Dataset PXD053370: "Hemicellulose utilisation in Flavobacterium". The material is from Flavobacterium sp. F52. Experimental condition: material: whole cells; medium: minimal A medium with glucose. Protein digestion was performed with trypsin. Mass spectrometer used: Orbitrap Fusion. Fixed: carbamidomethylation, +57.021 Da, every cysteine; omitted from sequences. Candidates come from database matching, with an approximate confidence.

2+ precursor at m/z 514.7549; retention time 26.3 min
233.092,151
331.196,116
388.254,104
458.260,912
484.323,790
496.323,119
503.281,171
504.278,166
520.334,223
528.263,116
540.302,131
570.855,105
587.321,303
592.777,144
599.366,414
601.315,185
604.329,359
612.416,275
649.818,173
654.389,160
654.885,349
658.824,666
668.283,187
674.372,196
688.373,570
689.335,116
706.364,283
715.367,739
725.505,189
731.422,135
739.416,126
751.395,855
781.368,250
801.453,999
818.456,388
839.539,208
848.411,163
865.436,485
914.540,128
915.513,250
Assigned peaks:
388.254 y4
503.281 y5
604.329 y6
751.395 y7
865.436 y8
848.411 y8-17
Best candidate: YNFTDGALK
Confidence: confident, 99%
Elemental formula: C47H69N11O15
Theoretical neutral mass: 1027.4975 Da
Cleavages seen: 5 of 8
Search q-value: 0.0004